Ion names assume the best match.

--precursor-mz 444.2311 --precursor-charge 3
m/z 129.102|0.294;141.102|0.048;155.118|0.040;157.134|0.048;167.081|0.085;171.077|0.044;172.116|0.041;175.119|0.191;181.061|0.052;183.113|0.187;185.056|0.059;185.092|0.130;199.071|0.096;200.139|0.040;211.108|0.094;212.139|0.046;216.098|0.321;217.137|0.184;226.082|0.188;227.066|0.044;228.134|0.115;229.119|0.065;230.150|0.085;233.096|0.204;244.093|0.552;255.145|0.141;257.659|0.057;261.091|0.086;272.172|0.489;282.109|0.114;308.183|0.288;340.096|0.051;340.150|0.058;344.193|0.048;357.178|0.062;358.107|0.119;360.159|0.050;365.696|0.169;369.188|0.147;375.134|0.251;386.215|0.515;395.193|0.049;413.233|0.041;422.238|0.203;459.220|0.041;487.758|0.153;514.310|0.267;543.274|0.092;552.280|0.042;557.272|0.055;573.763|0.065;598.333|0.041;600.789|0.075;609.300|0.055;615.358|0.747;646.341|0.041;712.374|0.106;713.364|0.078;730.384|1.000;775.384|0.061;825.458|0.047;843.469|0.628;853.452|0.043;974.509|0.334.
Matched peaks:
| m/z | ion |
|---|---|
| 175.119 | y1 |
| 272.172 | y2 |
| 386.215 | y3 |
| 514.310 | y4 |
| 257.659 | y4++ |
| 615.358 | y5 |
| 308.183 | y5++ |
| 730.384 | y6 |
| 365.696 | y6++ |
| 843.469 | y7 |
| 422.238 | y7++ |
| 974.509 | y8 |
| 487.758 | y8++ |
| 552.280 | y9++ |
| 609.300 | y10++ |
| 228.134 | b2 |
| 357.178 | b3 |
| 255.145 | y2-NH3 |
| 369.188 | y3-NH3 |
| 598.333 | y5-NH3 |
| 712.374 | y6-H2O |
| 713.364 | y6-NH3 |
| 825.458 | y7-H2O |
| 413.233 | y7-H2O++ |
| 543.274 | y9-H2O++ |
| 600.789 | y10-NH3++ |
| 211.108 | b2-NH3 |
| 340.150 | b3-NH3 |
| 200.139 | a2 |
| 212.139 | TK-H2O internal |
| 216.098 | NE-CO internal |
| 226.082 | NE-H2O internal |
| 229.119 | LD internal |
| 230.150 | TK internal |
| 233.096 | EM-CO internal |
| 244.093 | NE internal |
| 261.091 | EM internal |
| 344.193 | TKN internal |
| 360.159 | MLD internal |
| 375.134 | NEM internal |
| 459.220 | DTKN internal |
Candidate sequences:
1. INEMLDTKNPR, confident, 99%
Chemical formula: C55H95N17O19S
Explained intensity: 81%
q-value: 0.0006
Measured neutral mass: 1329.671 Da
Residues whose order the peaks leave open: none

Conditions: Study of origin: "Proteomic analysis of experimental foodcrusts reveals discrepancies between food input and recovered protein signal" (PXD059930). Digestion protease: trypsin. Mass spectrometer Orbitrap Fusion, fragmentation HCD.